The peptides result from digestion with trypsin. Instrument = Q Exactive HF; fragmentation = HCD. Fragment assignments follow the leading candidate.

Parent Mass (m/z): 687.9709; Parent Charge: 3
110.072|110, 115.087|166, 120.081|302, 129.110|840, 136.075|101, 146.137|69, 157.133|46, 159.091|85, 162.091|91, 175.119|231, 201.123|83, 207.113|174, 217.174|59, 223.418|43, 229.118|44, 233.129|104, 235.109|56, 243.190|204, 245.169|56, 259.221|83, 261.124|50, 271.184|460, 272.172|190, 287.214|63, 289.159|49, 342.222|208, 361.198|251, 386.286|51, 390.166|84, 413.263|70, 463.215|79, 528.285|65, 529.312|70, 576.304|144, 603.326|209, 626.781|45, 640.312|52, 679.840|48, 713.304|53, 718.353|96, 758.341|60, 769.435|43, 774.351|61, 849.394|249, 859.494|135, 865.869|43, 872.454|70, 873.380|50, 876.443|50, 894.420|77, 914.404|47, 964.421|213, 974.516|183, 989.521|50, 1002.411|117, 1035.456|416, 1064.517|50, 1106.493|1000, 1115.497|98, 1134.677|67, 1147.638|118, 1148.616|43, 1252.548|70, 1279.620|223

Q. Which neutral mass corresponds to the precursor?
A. 2060.891 Da, found by subtracting 1.00728 from the m/z and multiplying the difference by 3.

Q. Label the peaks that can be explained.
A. 175.119 -> y1 | 272.172 -> y2 | 758.341 -> y6 | 873.380 -> y7 | 1002.411 -> y8 | 1115.497 -> y9 | 1252.548 -> y10 | 626.781 -> y10(2+) | 865.869 -> y13(2+) | 914.404 -> y14(2+) | 235.109 -> b2 | 207.113 -> a2 | 390.166 -> PYE internal | 713.304 -> PYEWH internal | 110.072 -> imm(H) | 120.081 -> imm(F) | 136.075 -> imm(Y) | 159.091 -> imm(W)

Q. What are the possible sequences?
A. FSPYEWHLEDNNEEPR
Conf.: near certain

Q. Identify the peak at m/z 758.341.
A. That peak, m/z 758.341, is y6: the last 6 residues (NNEEPR), charge 1+.

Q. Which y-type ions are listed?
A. y1, y2, y6, y7, y8, y9, y10, y13 and y14.